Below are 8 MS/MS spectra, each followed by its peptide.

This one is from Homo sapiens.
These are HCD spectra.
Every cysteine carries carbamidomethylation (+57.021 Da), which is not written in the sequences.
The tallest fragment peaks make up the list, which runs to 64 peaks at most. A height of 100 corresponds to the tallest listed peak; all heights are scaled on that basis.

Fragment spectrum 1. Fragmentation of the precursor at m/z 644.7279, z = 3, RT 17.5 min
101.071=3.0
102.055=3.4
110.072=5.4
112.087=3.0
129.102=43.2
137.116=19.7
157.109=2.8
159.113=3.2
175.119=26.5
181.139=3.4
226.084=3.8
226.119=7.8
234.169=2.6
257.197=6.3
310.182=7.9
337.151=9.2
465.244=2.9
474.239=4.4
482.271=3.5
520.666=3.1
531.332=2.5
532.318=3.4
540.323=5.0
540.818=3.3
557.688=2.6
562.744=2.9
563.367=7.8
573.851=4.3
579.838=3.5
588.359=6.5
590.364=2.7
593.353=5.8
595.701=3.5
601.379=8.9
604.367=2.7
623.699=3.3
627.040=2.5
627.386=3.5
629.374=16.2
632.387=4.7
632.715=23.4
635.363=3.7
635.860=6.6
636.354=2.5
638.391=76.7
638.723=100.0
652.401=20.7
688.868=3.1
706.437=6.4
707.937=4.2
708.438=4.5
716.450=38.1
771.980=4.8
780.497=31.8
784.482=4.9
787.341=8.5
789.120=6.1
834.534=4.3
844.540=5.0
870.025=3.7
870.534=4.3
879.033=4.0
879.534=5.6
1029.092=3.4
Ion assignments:
- a1, 102.06
- imm R-NH3, 112.09
- y1-H2O, 157.11
- y1, 175.12
- b2-H2O, 226.08
- internal KK, 257.20
- b4-H2O, 482.27
- y12^3, 520.67
- y8^2, 531.33
- b9-H2O^2, 540.32
- b9-NH3^2, 540.82
- y13^3, 563.37
- y9-NH3^2, 579.84
- y9^2, 588.36
- y4, 593.35
- y14^3, 601.38
- b10-H2O^2, 604.37
- prec-H2O^3, 638.39
- prec-NH3^3, 638.72
- y10^2, 652.40
- y5, 706.44
- y11-NH3^2, 707.94
- y11-NH3^2 iso1, 708.44
- y11^2, 716.45
- y12-NH3^2, 771.98
- y12^2, 780.50
- y6, 834.53
- y13^2, 844.54
- b14-H2O^2, 870.03
- b14-H2O^2 iso1, 870.53
- b14^2, 879.03
- b14^2 iso1, 879.53
Candidates, best first: {"ENKKKKNNIKLYVRR as its M+1 isotope": "90%"}

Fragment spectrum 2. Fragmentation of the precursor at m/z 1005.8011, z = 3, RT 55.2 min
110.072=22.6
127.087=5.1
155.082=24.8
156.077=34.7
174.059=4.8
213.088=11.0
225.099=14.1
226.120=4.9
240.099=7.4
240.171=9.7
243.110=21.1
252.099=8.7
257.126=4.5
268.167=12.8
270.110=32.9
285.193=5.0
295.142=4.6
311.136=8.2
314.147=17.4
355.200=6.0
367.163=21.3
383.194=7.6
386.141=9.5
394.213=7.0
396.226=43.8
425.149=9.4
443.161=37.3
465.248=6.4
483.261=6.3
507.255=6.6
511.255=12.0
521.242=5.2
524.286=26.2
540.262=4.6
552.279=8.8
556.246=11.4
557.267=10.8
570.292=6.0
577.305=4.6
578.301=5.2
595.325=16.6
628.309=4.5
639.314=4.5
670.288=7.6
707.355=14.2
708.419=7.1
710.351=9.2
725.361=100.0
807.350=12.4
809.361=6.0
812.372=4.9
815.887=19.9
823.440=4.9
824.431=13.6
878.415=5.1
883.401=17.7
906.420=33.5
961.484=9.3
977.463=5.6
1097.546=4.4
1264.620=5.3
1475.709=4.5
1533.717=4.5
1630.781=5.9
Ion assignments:
- imm H, 110.07
- internal PG-CO, 127.09
- internal PG, 155.08
- y1, 156.08
- b1, 174.06
- internal DP, 213.09
- y2-H2O, 225.10
- internal PAG, 226.12
- y2, 243.11
- internal QQ, 257.13
- internal PGL, 268.17
- internal DPG, 270.11
- y3, 314.15
- internal PPGD, 367.16
- internal DPGL, 383.19
- b3, 386.14
- internal PGLQ, 396.23
- b4-H2O, 425.15
- b4, 443.16
- internal PAGSVA, 483.26
- internal PGLQQ, 524.29
- b5, 556.25
- y6, 557.27
- internal PGLQQA, 595.33
- y7, 628.31
- y8-H2O, 707.36
- y8, 725.36
- b7, 812.37
- y17^2, 815.89
- y9, 824.43
- b8, 883.40
- y10, 961.48
- y13, 1264.62
- y16, 1533.72
- y17, 1630.78
Candidates, best first: {"[+42.0106]-MDPGLQQALNGM[+15.9949]APPGDTAMHVPAGSVASH": "99%"}

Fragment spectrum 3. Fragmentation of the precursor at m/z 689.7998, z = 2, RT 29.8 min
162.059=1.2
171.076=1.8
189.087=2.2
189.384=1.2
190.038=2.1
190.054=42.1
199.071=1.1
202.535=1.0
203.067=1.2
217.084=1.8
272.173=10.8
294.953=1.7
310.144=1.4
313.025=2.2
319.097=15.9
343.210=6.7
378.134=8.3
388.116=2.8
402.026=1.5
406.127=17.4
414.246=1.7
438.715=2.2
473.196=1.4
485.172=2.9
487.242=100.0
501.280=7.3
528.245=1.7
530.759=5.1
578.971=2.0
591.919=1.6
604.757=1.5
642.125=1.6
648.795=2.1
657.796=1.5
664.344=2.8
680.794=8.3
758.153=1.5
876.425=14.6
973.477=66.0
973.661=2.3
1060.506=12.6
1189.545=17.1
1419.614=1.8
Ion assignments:
- a1, 162.06
- internal ES-CO, 189.09
- b1, 190.05
- internal ES-H2O, 199.07
- internal ES, 217.08
- y2, 272.17
- b2, 319.10
- y3, 343.21
- a3, 378.13
- b3-H2O, 388.12
- b3, 406.13
- y4, 414.25
- y8^2, 438.72
- b4-H2O, 485.17
- y9^2, 487.24
- y5, 501.28
- y10^2, 530.76
- y6, 664.34
- prec-H2O^2, 680.79
- y8, 876.43
- y9, 973.48
- y10, 1060.51
- y11, 1189.55
Candidates, best first: {"[+42.0106]-M[+15.9949]ESPPDYSAAPR": "99%"}

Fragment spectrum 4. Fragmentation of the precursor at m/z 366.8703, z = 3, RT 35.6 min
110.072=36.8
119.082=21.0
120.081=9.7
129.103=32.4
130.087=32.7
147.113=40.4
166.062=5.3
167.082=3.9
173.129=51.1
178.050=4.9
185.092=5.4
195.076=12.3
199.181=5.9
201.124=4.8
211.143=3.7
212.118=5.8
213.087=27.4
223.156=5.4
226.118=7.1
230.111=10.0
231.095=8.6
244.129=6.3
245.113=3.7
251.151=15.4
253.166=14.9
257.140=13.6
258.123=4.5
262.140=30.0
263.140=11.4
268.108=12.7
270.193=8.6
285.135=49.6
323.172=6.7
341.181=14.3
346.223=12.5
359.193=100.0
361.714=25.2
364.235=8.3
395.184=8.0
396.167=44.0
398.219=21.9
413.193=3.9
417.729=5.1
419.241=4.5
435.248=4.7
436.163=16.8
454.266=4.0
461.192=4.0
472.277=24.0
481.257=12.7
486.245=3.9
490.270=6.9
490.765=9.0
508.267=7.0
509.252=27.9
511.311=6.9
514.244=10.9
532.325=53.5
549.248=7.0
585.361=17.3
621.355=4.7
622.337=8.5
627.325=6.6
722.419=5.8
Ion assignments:
- imm H, 110.07
- imm F, 120.08
- y1-H2O, 129.10
- y1-NH3, 130.09
- y1, 147.11
- internal LP, 211.14
- b2-NH3, 213.09
- internal HL-CO, 223.16
- b2, 230.11
- y2-H2O, 244.13
- y2-NH3, 245.11
- internal HL, 251.15
- internal FH-CO, 257.14
- y2, 262.14
- internal FH, 285.14
- y3-H2O, 341.18
- y3, 359.19
- y6^2, 361.71
- internal HLL, 364.24
- internal FHL, 398.22
- internal QFH, 413.19
- y7^2, 435.25
- y4-H2O, 454.27
- y4, 472.28
- a4, 486.25
- y8-H2O^2, 490.27
- y8-NH3^2, 490.77
- b4, 514.24
- y5, 585.36
- b5, 627.33
- y6, 722.42
Candidates, best first: {"TQFHLLPDK": "99%"}

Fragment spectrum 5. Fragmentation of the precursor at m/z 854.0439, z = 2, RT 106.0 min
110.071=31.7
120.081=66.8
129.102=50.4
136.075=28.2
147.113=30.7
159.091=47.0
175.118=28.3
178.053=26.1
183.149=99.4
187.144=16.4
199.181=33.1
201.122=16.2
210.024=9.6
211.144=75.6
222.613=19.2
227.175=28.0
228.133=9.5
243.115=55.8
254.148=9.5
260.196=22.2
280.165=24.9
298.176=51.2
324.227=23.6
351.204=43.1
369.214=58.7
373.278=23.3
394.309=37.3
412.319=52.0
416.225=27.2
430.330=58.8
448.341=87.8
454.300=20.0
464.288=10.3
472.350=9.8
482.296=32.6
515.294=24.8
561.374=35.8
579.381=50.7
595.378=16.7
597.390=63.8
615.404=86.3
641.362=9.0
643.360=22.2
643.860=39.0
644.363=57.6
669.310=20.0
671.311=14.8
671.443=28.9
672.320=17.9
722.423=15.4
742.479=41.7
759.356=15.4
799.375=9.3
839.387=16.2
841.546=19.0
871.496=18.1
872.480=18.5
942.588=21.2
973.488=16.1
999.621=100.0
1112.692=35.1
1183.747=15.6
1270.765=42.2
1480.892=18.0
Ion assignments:
- y1-H2O, 129.10
- y1, 147.11
- a2, 199.18
- b2, 227.18
- internal VAG, 228.13
- y2, 260.20
- internal PLS-H2O, 280.17
- internal PLS, 298.18
- b3, 324.23
- internal PLSA, 369.21
- y3, 373.28
- y4, 472.35
- internal PLSAL, 482.30
- b6, 595.38
- y6-NH3, 597.39
- y7, 671.44
- y8, 742.48
- y9, 841.55
- y10, 942.59
- y11, 999.62
- y12, 1112.69
- y13, 1183.75
- y14, 1270.77
- y16, 1480.89
Candidates, best first: {"LLPLSALGTVAGAAVLLK": "99%"}

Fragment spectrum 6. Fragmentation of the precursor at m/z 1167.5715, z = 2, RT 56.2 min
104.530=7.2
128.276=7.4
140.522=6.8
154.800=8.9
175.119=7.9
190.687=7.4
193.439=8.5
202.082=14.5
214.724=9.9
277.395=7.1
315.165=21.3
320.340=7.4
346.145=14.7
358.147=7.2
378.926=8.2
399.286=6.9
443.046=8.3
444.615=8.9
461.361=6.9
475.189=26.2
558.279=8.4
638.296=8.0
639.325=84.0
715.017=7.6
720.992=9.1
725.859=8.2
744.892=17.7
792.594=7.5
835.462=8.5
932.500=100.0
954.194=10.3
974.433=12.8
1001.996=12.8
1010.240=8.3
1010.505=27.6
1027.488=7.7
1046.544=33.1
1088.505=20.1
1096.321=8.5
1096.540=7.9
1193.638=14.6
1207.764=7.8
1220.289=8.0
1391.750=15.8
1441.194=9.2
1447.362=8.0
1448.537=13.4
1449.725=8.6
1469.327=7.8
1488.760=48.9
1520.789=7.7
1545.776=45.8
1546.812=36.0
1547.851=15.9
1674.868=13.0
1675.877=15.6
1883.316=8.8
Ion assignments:
- y1, 175.12
- b2, 202.08
- b3, 315.17
- internal PTM[+15.9949], 346.15
- internal PTM[+15.9949]E, 475.19
- y5, 639.33
- y13^2, 744.89
- y7, 835.46
- y8, 932.50
- y18^2, 1010.51
- y9, 1046.54
- y13, 1488.76
- y14, 1545.78
Candidates, best first: {"NSLPTM[+15.9949]EGPPTFNPPVPYFGR": "90%"}

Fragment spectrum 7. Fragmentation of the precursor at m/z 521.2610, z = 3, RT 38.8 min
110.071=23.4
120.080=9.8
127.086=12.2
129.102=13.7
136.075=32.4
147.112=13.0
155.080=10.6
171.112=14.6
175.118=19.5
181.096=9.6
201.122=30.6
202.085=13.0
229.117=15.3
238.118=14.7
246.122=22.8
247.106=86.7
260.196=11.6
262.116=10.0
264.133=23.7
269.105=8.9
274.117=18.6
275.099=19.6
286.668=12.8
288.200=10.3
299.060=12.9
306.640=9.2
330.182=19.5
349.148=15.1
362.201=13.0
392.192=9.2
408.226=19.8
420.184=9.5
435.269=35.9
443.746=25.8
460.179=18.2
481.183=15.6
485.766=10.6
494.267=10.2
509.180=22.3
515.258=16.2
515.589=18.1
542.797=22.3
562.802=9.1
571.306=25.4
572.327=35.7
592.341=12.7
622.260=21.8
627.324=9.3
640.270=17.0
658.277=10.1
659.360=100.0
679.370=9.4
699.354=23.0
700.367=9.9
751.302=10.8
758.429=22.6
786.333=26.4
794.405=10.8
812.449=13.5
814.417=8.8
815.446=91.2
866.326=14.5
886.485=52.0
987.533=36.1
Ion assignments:
- imm H, 110.07
- imm F, 120.08
- internal GP-CO, 127.09
- imm Y, 136.08
- internal GP, 155.08
- y1, 175.12
- a2, 264.13
- b2-H2O, 274.12
- b2-NH3, 275.10
- y4^2, 286.67
- y2, 288.20
- y5^2, 330.18
- y7^2, 408.23
- y3, 435.27
- y8^2, 443.75
- b4-H2O, 460.18
- y9^2, 494.27
- prec-H2O^3, 515.26
- prec-NH3^3, 515.59
- y10^2, 542.80
- y11^2, 571.31
- y4, 572.33
- b6-H2O, 658.28
- y5, 659.36
- y6, 758.43
- b8-H2O, 786.33
- y7, 815.45
- y8, 886.49
- y9, 987.53
Candidates, best first: {"QYEGPTAGVSHFLR": "99%"}

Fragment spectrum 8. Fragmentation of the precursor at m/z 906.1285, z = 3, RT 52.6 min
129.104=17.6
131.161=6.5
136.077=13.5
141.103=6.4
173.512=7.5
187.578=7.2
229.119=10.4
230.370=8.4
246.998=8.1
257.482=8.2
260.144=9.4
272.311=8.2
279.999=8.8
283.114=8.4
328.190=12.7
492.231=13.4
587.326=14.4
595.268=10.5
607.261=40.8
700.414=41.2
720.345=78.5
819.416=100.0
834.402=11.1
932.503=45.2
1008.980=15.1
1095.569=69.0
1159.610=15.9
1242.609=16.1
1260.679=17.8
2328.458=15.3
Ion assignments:
- y1-H2O, 129.10
- imm Y, 136.08
- internal VE, 229.12
- b2, 260.14
- internal VEV, 328.19
- y4, 492.23
- b5, 587.33
- y5, 607.26
- b6, 700.41
- y6, 720.35
- y7, 819.42
- y8, 932.50
- y17^2, 1008.98
- y9, 1095.57
- y10, 1242.61
Candidates, best first: {"MKVEVLPALTDNYM[+15.9949]YLVIDDETK": "90%"}